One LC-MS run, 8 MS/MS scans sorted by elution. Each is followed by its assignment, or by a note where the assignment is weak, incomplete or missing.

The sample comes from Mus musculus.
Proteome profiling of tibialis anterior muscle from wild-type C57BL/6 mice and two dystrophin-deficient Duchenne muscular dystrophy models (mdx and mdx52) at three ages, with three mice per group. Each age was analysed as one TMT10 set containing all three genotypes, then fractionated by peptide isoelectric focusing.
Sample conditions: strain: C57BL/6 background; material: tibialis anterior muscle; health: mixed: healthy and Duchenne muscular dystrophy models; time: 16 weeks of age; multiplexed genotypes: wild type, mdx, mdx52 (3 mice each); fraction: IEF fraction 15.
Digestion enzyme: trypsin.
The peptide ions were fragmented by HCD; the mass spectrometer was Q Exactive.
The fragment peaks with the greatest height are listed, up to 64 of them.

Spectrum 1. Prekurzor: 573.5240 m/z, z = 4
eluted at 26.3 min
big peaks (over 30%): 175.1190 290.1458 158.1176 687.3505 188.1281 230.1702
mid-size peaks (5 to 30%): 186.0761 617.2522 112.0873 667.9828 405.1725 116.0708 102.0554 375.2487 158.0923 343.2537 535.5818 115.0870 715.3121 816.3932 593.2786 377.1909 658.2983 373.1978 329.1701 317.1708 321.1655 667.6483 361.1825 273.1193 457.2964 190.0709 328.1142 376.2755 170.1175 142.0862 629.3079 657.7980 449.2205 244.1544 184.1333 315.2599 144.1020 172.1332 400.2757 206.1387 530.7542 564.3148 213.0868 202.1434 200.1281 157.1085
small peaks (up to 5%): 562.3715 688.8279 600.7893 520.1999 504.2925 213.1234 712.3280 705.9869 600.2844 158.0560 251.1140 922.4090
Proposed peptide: [TMT6plex]-LGGDDEERESSLRPDDDR at M+1 (99%)
Bonds covered: 12 of 17
Organism: Mus musculus
Annotation: 102.0554 = Imm-E | 112.0873 = Imm-R-NH3 | 157.1085 = y1-H2O | 158.0923 = y1-NH3 | 175.1190 = y1 | 213.0868 = internal PD | 230.1702 = whole tag | 273.1193 = y2-NH3 | 290.1458 = y2 | 315.2599 = a1 | 328.1142 = internal PDD | 343.2537 = b1 | 400.2757 = b2 | 405.1725 = y3 | 449.2205 = y11³⁺ | 457.2964 = b3 | 520.1999 = y4 | 530.7542 = y9²⁺ | 617.2522 = y5 | 629.3079 = b15³⁺ | 667.6483 = b16³⁺ | 667.9828 = b16³⁺ M+1 | 687.3505 = b5 | 705.9869 = b17³⁺ | 816.3932 = b6

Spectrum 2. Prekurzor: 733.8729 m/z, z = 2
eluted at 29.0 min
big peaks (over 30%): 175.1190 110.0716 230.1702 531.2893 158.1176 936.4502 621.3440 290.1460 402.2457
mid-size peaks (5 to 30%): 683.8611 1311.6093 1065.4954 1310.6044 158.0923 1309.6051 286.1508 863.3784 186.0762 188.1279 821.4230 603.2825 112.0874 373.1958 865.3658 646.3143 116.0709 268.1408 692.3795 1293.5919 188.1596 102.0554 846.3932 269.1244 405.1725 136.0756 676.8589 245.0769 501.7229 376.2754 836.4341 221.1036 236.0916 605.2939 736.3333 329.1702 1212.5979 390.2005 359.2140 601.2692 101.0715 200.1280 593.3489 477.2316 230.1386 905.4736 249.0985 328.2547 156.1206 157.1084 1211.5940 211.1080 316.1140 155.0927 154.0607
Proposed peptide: [TMT6plex]-YK[Succinyl]AEDEVQR (90%)
Mass error: +4.1 ppm
Bonds covered: 6 of 8
Annotation: 101.0715 = Imm-Q | 102.0554 = Imm-E | 112.0874 = Imm-R-NH3 | 136.0756 = Imm-Y | 157.1084 = y1-H2O | 158.0923 = y1-NH3 | 175.1190 = y1 | 230.1702 = whole tag | 286.1508 = y2-NH3 | 316.1140 = internal AED | 402.2457 = y3 | 531.2893 = y4 | 593.3489 = a2 | 621.3440 = b2 | 646.3143 = y5 | 692.3795 = b3 | 821.4230 = b4 | 846.3932 = y7 | 936.4502 = b5 | 1065.4954 = b6

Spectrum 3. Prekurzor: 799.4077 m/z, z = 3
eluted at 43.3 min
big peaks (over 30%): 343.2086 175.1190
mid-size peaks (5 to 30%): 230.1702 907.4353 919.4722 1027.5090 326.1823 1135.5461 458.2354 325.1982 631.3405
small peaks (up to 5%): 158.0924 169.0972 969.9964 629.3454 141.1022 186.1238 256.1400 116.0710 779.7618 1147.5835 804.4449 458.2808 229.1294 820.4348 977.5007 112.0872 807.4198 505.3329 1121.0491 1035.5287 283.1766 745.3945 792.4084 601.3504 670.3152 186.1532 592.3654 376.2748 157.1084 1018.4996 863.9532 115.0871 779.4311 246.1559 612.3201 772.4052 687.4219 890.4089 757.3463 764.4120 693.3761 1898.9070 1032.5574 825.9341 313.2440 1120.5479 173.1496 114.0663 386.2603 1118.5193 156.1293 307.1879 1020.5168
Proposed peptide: [TMT6plex]-NGK[Succinyl]YDLDFK[TMT6plex]SPDDPAR (70%) or another sequence or form (30%)
Annotation: 112.0872 = Imm-R-NH3 | 141.1022 = internal PA-CO | 157.1084 = y1-H2O | 158.0924 = y1-NH3 | 169.0972 = internal PA | 175.1190 = y1 | 229.1294 = y2-NH3 | 230.1702 = whole tag | 246.1559 = y2 | 325.1982 = y3-H2O | 326.1823 = y3-NH3 | 343.2086 = y3 | 458.2354 = y4 | 505.3329 = internal FK[TMT6plex] | 592.3654 = internal FK[TMT6plex]S | 601.3504 = a3 | 612.3201 = b3-NH3 | 629.3454 = b3 | 631.3405 = y9²⁺ | 670.3152 = y6 | 745.3945 = y11²⁺ | 757.3463 = y7 | 764.4120 = a4 | 792.4084 = b4 | 820.4348 = b9²⁺ | 863.9532 = b10²⁺ | 890.4089 = b5-NH3 | 907.4353 = b5 | 969.9964 = b12²⁺ | 1018.4996 = b13-H2O²⁺ | 1020.5168 = b6 | 1027.5090 = b13²⁺ | 1118.5193 = b7-NH3 | 1135.5461 = b7

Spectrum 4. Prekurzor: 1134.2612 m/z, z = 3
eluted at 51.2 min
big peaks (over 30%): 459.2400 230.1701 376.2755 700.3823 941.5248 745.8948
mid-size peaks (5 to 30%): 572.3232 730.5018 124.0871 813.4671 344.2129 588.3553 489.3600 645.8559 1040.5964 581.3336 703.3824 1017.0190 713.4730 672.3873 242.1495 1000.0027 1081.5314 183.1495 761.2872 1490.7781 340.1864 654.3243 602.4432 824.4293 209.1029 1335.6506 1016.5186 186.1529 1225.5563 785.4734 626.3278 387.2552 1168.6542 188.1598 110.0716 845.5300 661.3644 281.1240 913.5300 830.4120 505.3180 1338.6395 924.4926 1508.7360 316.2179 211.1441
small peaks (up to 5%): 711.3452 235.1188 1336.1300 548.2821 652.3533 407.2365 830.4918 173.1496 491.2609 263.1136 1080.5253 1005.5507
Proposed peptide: [TMT6plex]-NDLQLQVQAEADGLADAEERC[Carbamidomethyl]DQLIK[TMT6plex] (90%)
Mass error: +8.0 ppm
Bonds covered: 19 of 25
Annotation: 230.1701 = whole tag | 242.1495 = internal LQ | 316.2179 = a1 | 344.2129 = b1 | 376.2755 = y1 | 459.2400 = b2 | 489.3600 = y2 | 572.3232 = b3 | 581.3336 = y7²⁺ | 602.4432 = y3 | 645.8559 = y8²⁺ | 672.3873 = a4 | 700.3823 = b4 | 713.4730 = y4-NH3 | 730.5018 = y4 | 745.8948 = y10²⁺ | 785.4734 = a5 | 813.4671 = b5 | 830.4120 = y12-NH3²⁺ | 845.5300 = y5 | 913.5300 = a6 | 924.4926 = b6-NH3 | 941.5248 = b6 | 1005.5507 = y6 | 1017.0190 = y16²⁺ | 1040.5964 = b7 | 1081.5314 = y17²⁺ | 1168.6542 = b8 | 1336.1300 = b22²⁺ | 1490.7781 = y10

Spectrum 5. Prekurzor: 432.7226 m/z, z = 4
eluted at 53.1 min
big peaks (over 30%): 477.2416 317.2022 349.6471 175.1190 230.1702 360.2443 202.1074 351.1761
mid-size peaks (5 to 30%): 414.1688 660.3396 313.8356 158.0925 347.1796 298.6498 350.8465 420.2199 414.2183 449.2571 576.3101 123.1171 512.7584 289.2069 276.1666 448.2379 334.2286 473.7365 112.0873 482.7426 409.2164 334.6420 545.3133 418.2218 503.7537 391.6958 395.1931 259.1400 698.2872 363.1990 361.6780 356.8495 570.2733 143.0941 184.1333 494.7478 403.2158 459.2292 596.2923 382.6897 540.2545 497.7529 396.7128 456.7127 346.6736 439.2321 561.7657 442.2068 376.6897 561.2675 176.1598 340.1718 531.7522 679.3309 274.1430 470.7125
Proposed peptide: [TMT6plex]-SDIDEIVLVGGSTR and a calcium ion in place of two protons (+37.947 Da), position not fixed by the fragments (90%)
Organism: Mus musculus
Annotation: 112.0873 = Imm-R-NH3 | 158.0925 = y1-NH3 | 175.1190 = y1 | 230.1702 = whole tag | 259.1400 = y2-NH3 | 276.1666 = y2 | 289.2069 = a1 | 317.2022 = b1 | 363.1990 = y3 | 414.2183 = b2-H2O | 420.2199 = y4 | 459.2292 = y5-H2O | 477.2416 = y5 | 545.3133 = b3 | 576.3101 = y6 | 698.2872 = b4

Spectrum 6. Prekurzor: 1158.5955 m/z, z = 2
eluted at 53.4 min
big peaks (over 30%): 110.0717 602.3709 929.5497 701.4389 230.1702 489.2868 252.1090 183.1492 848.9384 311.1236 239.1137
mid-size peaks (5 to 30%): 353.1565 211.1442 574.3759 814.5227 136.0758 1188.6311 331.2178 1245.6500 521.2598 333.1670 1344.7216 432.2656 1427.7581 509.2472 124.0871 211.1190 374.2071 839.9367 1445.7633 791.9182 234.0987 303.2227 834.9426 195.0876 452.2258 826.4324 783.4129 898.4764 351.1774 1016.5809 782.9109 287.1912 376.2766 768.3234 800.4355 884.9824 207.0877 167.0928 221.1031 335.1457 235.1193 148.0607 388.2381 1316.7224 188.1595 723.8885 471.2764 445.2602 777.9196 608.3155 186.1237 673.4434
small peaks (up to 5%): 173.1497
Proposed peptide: [TMT6plex]-TTGIVLDSGDGVTHNVPIYE (99%)
Mass error: -3.6 ppm
Bonds covered: 17 of 19
Peptide ends: one end was not made by the enzyme
Annotation: 110.0717 = Imm-H | 136.0758 = Imm-Y | 148.0607 = y1 | 183.1492 = internal PI-CO | 211.1190 = internal TH-CO | 211.1442 = internal PI | 221.1031 = internal TH-H2O | 230.1702 = whole tag | 239.1137 = internal TH | 252.1090 = internal HN | 303.2227 = a1 | 311.1236 = y2 | 331.2178 = b1 | 335.1457 = internal THN-H2O | 351.1774 = internal HNV | 353.1565 = internal THN | 374.2071 = internal PIY | 432.2656 = b2 | 452.2258 = internal VTHN | 471.2764 = b3-H2O | 489.2868 = b3 | 521.2598 = y4 | 574.3759 = a4 | 602.3709 = b4 | 673.4434 = a5 | 701.4389 = b5 | 782.9109 = b14-H2O²⁺ | 783.4129 = b14-H2O²⁺ M+1 | 791.9182 = b14²⁺ | 814.5227 = b6 | 839.9367 = b15-H2O²⁺ | 848.9384 = b15²⁺ | 898.4764 = b16²⁺ | 929.5497 = b7 | 1016.5809 = b8 | 1188.6311 = b10 | 1245.6500 = b11 | 1316.7224 = a12 | 1344.7216 = b12 | 1427.7581 = b13-H2O | 1445.7633 = b13

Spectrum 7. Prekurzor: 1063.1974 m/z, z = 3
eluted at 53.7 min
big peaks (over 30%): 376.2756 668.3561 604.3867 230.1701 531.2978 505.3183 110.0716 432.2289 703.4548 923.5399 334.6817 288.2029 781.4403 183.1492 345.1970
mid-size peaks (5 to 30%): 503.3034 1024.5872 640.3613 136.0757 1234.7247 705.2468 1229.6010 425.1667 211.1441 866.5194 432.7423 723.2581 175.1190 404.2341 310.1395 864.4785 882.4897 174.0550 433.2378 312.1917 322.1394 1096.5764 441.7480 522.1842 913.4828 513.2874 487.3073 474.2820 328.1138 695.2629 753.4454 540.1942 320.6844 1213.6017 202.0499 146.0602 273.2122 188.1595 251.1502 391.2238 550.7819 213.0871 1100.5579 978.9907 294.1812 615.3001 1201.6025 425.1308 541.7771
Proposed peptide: [TMT6plex]-DSVHLTW[Oxidation]EPPDDDGGSPLTGYVVEK[TMT6plex] (70%) or another sequence or form (30%)
Annotation: 110.0716 = Imm-H | 136.0757 = Imm-Y | 183.1492 = internal PL-CO | 211.1441 = internal PL | 213.0871 = internal PD | 230.1701 = whole tag | 251.1502 = internal HL | 294.1812 = y3-NH3²⁺ | 310.1395 = internal PPD | 312.1917 = internal PLT | 322.1394 = internal TGY | 328.1138 = internal PDD | 334.6817 = b4²⁺ | 345.1970 = b1 | 376.2756 = y1 | 391.2238 = b5²⁺ | 404.2341 = a2 | 425.1667 = internal PPDD | 432.2289 = b2 | 432.7423 = b6-H2O²⁺ | 441.7480 = b6²⁺ | 487.3073 = y2-H2O | 503.3034 = a3 | 505.3183 = y2 | 513.2874 = b3-H2O | 531.2978 = b3 | 540.1942 = internal PPDDD | 604.3867 = y3 | 640.3613 = a4 | 668.3561 = b4 | 703.4548 = y4 | 753.4454 = a5 | 781.4403 = b5 | 864.4785 = b6-H2O | 866.5194 = y5 | 882.4897 = b6 | 923.5399 = y6 | 978.9907 = y17-H2O²⁺ | 1024.5872 = y7 | 1213.6017 = b8 | 1234.7247 = y9

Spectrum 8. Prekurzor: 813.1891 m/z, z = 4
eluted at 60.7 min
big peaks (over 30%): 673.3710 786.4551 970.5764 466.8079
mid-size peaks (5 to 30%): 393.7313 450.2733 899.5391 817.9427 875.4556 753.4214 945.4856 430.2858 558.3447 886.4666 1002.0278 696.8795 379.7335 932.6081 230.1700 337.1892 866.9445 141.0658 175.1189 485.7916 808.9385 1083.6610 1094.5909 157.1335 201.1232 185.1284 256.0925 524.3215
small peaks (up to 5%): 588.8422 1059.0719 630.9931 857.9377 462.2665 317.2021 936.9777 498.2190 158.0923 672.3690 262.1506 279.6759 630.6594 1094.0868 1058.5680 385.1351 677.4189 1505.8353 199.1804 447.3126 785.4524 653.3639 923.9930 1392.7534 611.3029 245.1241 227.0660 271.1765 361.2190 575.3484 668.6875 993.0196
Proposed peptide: [TMT6plex]-SLQDIIAILGM[Oxidation]DELSEEDK[Succinyl]LTVSRAR at M+2 (40%) or another sequence or form (60%)
Annotation: 157.1335 = internal IA-CO | 158.0923 = y1-NH3 | 175.1189 = y1 | 185.1284 = internal IA | 201.1232 = internal LS | 230.1700 = whole tag | 317.2021 = b1 | 430.2858 = b2 | 558.3447 = b3 | 673.3710 = b4 | 786.4551 = b5 | 857.9377 = y14-H2O²⁺ | 866.9445 = y14²⁺ | 899.5391 = b6 | 970.5764 = b7 | 1083.6610 = b8